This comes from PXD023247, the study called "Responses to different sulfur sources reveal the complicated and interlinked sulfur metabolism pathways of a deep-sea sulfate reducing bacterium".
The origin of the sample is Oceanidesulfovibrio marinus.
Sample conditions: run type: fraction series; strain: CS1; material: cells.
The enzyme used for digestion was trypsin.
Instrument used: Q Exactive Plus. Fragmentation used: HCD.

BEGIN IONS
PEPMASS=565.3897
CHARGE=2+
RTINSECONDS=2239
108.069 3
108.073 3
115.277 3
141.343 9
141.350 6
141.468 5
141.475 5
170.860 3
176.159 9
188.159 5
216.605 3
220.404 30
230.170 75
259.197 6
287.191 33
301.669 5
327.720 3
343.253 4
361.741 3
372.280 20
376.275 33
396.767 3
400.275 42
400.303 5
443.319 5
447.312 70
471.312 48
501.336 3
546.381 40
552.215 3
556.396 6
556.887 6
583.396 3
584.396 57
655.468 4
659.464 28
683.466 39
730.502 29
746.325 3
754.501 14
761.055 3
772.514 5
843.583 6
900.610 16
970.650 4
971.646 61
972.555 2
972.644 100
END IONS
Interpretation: (tmt)-GLALVAK(tmt)
Posterior probability: 99%
Chemical formula: C47[13C]8H98N10[15N]2O12
Error: +1.1 ppm
Matched intensity: 63%
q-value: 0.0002
Measured neutral mass: 1128.765 Da
Residues the ladder does not order: none
Marked peaks: 230.170 [whole tag]; 259.197 [a(1)]; 287.191 [b(1)]; 372.280 [a(2)]; 376.275 [y(1)]; 400.275 [b(2)]; 443.319 [a(3)]; 447.312 [y(2)]; 471.312 [b(3)]; 546.381 [y(3)]; 584.396 [b(4)]; 655.468 [a(5)]; 659.464 [y(4)]; 683.466 [b(5)]; 730.502 [y(5)]; 754.501 [b(6)]; 843.583 [y(6)]